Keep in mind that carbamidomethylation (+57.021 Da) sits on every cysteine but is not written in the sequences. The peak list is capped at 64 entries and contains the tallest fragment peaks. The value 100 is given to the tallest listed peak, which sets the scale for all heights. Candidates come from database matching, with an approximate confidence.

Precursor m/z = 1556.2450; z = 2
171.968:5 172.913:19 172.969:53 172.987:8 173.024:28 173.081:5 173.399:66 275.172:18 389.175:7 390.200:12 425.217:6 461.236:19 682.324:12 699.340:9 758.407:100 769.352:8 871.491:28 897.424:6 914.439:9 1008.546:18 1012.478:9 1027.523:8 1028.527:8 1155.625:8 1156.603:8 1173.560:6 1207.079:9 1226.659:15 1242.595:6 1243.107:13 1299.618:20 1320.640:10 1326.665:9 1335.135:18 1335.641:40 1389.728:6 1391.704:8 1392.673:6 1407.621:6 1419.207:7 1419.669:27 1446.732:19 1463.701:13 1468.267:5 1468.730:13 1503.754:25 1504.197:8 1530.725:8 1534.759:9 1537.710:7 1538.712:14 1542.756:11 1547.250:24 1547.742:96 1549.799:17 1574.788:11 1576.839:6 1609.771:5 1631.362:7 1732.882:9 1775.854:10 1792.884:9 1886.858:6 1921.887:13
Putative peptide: ANGSIANASGALYEW(diox)AGGYAFHLPTVADAGK (90%)
Theoretical neutral mass: 3110.4734 Da
Precursor mass error: +0.7 ppm
Share of listed intensity explained: 61%
Cleavages seen: 22 of 30
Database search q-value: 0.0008
Source protein: Uncharacterized protein (FEAC_09450, A0A0D8FVC6)
Residues: 639-669
Species: Ferrimicrobium acidiphilum
Neutral mass: 3110.475 Da
Peak assignments: {"758.41": "y8", "1547.74": "precursor-NH3^2", "1335.64": "y26^2+i", "871.49": "y9", "1503.75": "y15", "1547.25": "precursor-H2O^2", "1299.62": "y25^2", "1446.73": "y14", "461.24": "y5", "275.17": "y3", "1008.55": "y10", "1335.14": "y26^2", "1226.66": "y12", "1243.11": "y24^2+i", "1463.70": "y29^2", "1921.89": "y18", "682.32": "b8-NH3", "390.20": "y4", "1574.79": "y16", "1775.85": "y17-NH3", "1207.08": "y23^2", "699.34": "b8", "1792.88": "y17", "914.44": "b11", "1155.63": "y11", "769.35": "b9-NH3", "1391.70": "y27^2", "1028.53": "b12+i", "1027.52": "b12", "1537.71": "b15", "1389.73": "y13", "425.22": "b5-H2O", "1173.56": "b13-NH3", "1242.60": "y24^2"}

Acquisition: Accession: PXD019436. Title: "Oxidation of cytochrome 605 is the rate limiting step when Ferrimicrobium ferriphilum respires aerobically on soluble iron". The origin of the sample is Ferrimicrobium acidiphilum DSM 19497. The sample: run type: fraction series; strain: DSM 19497; material: cells; fraction: basic reverse phase fraction 04. The proteins underwent trypsin digestion. Which instrument and fragmentation? Orbitrap Fusion and HCD.